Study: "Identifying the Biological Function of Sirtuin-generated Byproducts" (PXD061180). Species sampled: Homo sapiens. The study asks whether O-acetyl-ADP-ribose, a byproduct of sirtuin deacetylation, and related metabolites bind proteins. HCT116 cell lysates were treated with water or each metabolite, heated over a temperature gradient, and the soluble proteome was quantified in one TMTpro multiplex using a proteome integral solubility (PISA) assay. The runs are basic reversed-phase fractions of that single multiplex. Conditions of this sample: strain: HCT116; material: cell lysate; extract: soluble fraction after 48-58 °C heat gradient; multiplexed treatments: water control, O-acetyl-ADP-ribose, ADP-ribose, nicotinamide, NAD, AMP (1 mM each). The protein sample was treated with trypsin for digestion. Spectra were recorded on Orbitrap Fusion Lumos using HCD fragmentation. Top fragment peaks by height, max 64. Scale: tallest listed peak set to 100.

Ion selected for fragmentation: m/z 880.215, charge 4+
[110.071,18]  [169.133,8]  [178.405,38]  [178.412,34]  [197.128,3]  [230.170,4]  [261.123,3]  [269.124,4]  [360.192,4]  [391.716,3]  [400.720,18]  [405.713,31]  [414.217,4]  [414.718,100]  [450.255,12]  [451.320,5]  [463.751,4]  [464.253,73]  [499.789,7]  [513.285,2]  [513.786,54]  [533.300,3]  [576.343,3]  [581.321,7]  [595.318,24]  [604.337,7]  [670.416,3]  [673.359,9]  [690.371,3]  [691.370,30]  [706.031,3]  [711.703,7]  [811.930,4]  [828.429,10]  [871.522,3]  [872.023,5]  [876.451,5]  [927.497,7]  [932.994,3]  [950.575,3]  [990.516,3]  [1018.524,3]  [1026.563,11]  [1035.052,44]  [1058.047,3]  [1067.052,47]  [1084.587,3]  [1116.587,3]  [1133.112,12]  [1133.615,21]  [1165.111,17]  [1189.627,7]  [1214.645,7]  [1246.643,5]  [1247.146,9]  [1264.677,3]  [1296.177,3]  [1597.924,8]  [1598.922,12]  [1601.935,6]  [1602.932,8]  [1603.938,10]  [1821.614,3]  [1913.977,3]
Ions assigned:
451.32  y1 +K[+304.2071]
950.58  y5
811.93  y10²⁺
876.45  y11²⁺ +E
932.99  y12²⁺ +L
1018.52  y14²⁺ +GN
1067.05  y15²⁺ +P
711.70  y15³⁺
1116.59  y16²⁺ +V
1165.11  y17²⁺ +P
1246.64  y18²⁺ +Y
1296.18  y19²⁺ +V
533.30  b2 +[+304.2071]-NN
604.34  b3 +A
691.37  b4 +S
828.43  b5 +H
414.72  b5²⁺
927.50  b6 +V
464.25  b6²⁺
1026.56  b7 +V
513.79  b7²⁺
1189.63  b8 +Y
595.32  b8²⁺
1035.05  y15-CH4SO²⁺
1058.05  y15-H2O²⁺
1084.59  y16-CH4SO²⁺
1133.11  y17-CH4SO²⁺
1214.65  y18-CH4SO²⁺
673.36  b4-H2O
405.71  b5-H2O²⁺
576.34  a3
169.13  PV-CO internal
197.13  PV internal
261.12  YP internal
269.12  PGN internal
360.19  VYP internal
110.07  H immonium
1133.62  y17-CH4SO²⁺ isotope
1247.15  y18²⁺ isotope
Ranking:
- [+304.2071]-NNASHVVYPVPGNLEEEEWVRPVM[+15.9949]K[+304.2071], 99%
Calculated mass: 3516.8321 Da; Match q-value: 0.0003; Source protein: SWI/SNF complex subunit SMARCC2 (SMARCC2, Q8TAQ2); Location: 172-196; Protein's organism: Homo sapiens; Precursor neutral mass: 3516.831 Da; Order not fixed by the main ion series: N1-N2, G12-N13, E16-V20, R21-M24